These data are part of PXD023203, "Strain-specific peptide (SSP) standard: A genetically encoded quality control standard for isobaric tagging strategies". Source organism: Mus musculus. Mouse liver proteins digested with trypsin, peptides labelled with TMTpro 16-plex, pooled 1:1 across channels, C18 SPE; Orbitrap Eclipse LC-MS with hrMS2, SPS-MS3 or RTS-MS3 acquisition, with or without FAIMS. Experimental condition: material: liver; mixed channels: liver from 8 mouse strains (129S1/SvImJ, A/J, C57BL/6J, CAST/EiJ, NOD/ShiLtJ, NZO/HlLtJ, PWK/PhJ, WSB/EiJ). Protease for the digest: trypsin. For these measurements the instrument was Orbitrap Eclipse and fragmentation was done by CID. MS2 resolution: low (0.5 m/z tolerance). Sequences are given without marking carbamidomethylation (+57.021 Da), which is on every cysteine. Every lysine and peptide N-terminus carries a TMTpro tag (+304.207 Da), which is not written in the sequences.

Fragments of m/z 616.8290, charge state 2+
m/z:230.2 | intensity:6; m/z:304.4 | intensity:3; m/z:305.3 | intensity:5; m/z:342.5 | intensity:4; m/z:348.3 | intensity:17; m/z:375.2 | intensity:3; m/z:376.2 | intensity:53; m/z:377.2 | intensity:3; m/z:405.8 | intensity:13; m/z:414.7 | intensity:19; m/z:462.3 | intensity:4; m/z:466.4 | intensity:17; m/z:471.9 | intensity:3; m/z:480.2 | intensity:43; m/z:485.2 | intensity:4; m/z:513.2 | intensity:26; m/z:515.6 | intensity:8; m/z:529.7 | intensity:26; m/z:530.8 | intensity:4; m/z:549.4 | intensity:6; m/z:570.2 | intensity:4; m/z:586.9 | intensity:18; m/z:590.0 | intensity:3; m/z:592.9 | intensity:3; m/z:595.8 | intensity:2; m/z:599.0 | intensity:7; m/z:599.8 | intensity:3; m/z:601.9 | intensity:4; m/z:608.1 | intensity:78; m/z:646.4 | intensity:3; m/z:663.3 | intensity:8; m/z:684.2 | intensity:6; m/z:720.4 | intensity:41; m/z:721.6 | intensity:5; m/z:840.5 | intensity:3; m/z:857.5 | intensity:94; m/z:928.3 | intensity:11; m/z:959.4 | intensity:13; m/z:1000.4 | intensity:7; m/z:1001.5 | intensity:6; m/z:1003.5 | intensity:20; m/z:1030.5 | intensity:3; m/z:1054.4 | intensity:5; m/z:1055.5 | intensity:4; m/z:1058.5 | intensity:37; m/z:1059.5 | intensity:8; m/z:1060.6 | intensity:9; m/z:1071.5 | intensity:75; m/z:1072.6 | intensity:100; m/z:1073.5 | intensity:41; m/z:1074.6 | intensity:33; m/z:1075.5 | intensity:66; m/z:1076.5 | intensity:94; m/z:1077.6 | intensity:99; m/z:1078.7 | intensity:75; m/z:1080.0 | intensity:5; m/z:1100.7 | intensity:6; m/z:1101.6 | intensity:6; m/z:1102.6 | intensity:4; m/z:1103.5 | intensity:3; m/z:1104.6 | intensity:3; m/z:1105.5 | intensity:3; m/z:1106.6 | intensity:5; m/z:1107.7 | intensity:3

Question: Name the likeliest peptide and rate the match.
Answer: AHGNSGMVR [99%]

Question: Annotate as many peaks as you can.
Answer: 857.5: y8+, 608.1: p-H2O++, 376.2: b1+, 480.2: b7++, 720.4: y7+, 1058.5: b8+, 513.2: b2+, 529.7: b8++, 414.7: b6++, 348.3: a1+, 405.8: b6-H2O++, 959.4: b7+, 1059.5: b8+ iso1, 663.3: y6+, 549.4: y5+, 684.2: b4+, 570.2: b3+, 485.2: a2+, 462.3: y4+, 377.2: b1+ iso1, 1030.5: a8+